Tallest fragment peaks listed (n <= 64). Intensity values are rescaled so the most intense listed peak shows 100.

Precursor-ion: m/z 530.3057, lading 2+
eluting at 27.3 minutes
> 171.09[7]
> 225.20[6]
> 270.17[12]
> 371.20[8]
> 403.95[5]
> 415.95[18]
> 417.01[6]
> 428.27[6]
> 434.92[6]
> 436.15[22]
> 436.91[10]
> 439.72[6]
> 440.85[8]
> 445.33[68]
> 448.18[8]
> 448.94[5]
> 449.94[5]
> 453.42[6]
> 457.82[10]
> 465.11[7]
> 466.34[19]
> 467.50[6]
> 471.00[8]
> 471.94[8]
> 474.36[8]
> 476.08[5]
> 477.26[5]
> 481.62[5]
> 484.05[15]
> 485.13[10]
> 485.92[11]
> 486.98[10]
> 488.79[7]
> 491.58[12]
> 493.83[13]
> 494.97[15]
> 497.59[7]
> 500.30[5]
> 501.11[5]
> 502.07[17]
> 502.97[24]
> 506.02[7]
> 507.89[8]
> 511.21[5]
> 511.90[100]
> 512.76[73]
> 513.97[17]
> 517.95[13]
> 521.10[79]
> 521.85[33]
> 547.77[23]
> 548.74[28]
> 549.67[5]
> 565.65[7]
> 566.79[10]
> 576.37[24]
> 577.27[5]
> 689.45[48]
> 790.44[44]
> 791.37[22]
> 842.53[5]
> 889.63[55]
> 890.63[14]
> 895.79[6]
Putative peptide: AVVTLQETAK, high
Molecular formula: C46H82N12O16 | Matched intensity: 42% | Backbone bonds with an ion: 7 of 9 | Organism: Acanthamoeba castellanii
Fragment ions: 171.09 (b2), 270.17 (b3), 371.20 (b4), 445.33 (y8++), 448.18 (y4), 466.34 (b5-H2O), 467.50 (b5-H2O iso1), 485.92 (y9-H2O++), 494.97 (y9++), 521.10 (precursor-H2O++), 576.37 (y5), 577.27 (y5 iso1), 689.45 (y6), 790.44 (y7), 791.37 (y7 iso1), 842.53 (b8), 889.63 (y8), 890.63 (y8 iso1)

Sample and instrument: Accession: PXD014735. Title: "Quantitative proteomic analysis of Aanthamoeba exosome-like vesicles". Organism(s): Acanthamoeba castellanii. Sample details: strain: ATCC 30010; material: extracellular vesicles from culture supernatant; medium: PYG medium (proteose peptone yeast extract glucose); extract: exosome-like vesicle protein, trypsin digest, desalted. Proteins were subjected to digestion with trypsin. The mass spectrometer used was LTQ Orbitrap, with CID as the fragmentation method. Fragments were measured at unit resolution, so match them within 0.5 m/z.